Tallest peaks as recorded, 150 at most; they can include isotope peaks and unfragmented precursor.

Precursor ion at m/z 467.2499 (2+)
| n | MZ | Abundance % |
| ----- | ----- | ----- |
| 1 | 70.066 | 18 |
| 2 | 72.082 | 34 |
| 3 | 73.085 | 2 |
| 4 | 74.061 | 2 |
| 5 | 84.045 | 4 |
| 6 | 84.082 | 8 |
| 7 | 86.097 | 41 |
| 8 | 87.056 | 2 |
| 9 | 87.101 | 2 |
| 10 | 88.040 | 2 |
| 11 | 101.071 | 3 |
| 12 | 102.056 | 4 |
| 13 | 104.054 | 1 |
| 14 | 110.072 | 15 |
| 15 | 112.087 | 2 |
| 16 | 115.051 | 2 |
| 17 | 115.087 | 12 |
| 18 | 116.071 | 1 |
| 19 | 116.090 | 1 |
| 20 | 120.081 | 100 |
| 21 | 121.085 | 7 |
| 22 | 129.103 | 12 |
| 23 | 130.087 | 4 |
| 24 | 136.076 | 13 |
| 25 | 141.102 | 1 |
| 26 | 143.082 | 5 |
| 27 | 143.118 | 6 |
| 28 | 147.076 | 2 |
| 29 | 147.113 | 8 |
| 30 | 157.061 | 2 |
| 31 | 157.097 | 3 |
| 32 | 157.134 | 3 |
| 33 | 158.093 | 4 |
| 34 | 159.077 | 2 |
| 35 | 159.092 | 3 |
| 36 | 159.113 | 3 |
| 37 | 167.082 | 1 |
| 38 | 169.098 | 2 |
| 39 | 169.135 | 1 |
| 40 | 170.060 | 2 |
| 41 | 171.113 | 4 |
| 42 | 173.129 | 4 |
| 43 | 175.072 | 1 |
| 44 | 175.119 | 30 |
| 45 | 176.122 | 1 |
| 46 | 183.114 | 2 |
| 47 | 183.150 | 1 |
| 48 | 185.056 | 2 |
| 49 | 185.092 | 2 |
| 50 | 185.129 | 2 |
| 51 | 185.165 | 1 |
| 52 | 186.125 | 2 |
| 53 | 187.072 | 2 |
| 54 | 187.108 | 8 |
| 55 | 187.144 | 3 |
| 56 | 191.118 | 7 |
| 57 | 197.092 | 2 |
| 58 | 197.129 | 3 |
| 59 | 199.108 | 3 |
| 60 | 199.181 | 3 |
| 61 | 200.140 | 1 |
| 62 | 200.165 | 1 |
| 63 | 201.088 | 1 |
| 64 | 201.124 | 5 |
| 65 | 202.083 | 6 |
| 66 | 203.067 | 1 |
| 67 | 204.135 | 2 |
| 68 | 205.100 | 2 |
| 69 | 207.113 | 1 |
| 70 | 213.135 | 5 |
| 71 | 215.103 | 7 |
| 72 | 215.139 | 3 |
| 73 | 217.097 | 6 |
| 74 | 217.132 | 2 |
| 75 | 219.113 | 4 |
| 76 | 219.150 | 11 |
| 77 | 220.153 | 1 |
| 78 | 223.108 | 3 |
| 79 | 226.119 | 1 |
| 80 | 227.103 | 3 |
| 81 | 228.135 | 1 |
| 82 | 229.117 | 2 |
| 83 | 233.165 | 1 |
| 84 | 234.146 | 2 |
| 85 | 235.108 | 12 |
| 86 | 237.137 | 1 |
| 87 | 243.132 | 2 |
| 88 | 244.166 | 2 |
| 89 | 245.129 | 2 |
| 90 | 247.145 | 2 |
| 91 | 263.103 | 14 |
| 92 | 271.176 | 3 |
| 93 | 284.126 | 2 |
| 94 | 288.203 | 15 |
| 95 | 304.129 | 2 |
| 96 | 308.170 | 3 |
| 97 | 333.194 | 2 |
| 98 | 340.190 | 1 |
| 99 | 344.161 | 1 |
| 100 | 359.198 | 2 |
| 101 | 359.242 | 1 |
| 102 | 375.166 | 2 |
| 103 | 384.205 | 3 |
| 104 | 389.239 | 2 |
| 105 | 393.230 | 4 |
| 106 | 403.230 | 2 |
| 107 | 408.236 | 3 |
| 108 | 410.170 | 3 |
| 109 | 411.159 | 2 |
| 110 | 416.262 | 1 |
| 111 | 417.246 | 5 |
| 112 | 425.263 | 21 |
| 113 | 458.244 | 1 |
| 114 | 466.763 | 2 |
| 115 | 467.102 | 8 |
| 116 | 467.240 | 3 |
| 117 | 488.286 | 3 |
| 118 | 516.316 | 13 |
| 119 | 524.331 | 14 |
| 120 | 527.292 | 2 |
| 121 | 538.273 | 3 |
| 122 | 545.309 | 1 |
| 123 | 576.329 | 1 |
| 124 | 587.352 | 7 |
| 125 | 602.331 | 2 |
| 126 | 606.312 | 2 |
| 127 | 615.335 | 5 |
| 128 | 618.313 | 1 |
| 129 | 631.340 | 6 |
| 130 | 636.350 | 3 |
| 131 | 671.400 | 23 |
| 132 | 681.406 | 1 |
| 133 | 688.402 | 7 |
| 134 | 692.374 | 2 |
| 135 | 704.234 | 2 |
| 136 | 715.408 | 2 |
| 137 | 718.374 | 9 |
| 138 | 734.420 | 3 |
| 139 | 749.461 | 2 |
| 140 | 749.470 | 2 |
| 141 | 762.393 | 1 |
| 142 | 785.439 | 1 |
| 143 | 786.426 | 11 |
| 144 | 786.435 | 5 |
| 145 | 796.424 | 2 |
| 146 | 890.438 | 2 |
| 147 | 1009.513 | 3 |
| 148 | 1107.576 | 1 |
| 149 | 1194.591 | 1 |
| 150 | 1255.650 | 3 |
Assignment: FDFVHLR, very strong
Modifications: none | Monoisotopic mass: 932.4868 Da | Mass error: -1.7 ppm | Explained intensity: 49% | Backbone bonds with an ion: 6 of 6 | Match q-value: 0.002 | Observed mass: 932.485 Da
Peak identities: 72.082 (imm. V), 73.085 (imm. V isotope), 86.097 (imm. L/I), 87.101 (imm. L/I isotope), 88.040 (imm. D), 110.072 (imm. H), 112.087 (imm. R-NH3), 120.081 (imm. F), 121.085 (imm. F isotope), 158.093 (y1-NH3), 175.119 (y1), 176.122 (y1 isotope), 219.150 (FV-CO internal), 220.153 (FV-CO internal isotope), 235.108 (a2), 237.137 (VH internal), 247.145 (FV internal), 263.103 (b2), 271.176 (y2-NH3), 288.203 (y2), 384.205 (FVH internal), 408.236 (y3-NH3), 410.170 (b3), 425.263 (y3), 458.244 (precursor-H2O 2+), 524.331 (y4), 671.400 (y5), 786.426 (y6)

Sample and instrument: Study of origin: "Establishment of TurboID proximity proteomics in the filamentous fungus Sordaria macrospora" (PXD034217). Taxon: Sordaria macrospora. Recorded for this sample: material: mycelium; medium: Sordaria Westergaard's medium with 50 nM biotin and 40 mg/L arginine; time: 4 days growth; treatment: biotin boost 10 µM, 30 min; extract: biotin affinity purification (Strep-Tactin). Peptides were generated by digestion with trypsin. What were the spectra measured on? Q Exactive HF. Multiply charged fragments may be listed at their singly charged m/z, since the data were charge-deconvoluted.